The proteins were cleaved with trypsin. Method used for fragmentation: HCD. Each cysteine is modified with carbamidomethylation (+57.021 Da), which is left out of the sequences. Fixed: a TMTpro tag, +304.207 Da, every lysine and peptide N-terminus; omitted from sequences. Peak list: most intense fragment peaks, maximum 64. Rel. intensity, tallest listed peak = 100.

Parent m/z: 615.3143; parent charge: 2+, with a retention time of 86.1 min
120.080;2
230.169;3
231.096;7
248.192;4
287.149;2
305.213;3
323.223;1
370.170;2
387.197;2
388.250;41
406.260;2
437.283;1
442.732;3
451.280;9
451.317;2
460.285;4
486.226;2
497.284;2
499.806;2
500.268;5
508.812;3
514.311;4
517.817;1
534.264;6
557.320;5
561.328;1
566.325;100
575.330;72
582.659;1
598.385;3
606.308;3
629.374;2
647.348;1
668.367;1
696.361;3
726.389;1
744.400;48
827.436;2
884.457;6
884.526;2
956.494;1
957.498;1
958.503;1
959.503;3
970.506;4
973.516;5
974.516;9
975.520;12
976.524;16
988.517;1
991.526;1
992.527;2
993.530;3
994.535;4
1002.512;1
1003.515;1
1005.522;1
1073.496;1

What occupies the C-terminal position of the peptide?
D, aspartate.

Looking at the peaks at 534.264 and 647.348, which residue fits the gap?
A gap of 113.084 fits leucine or isoleucine (L/I), residue mass 113.084.

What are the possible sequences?
#1 T(+79.97)PIFRPD: very strong, 99%

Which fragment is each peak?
{"120.080": "immonium F", "231.096": "y2", "305.213": "cleaved tag", "370.170": "y3-NH3", "387.197": "y3", "451.280": "b5-H3PO4++", "486.226": "b1", "499.806": "b6-H3PO4++", "500.268": "b5++", "514.311": "internal PIFR", "534.264": "y4", "566.325": "p-H3PO4++", "598.385": "b3-H3PO4", "606.308": "p-H2O++", "647.348": "y5", "668.367": "a3", "696.361": "b3", "726.389": "y6-H2O", "744.400": "y6"}

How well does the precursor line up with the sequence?
The theoretical value, m/z 615.3162, yields a relative error of -3.0 ppm.

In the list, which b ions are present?
b1, b3 and b5.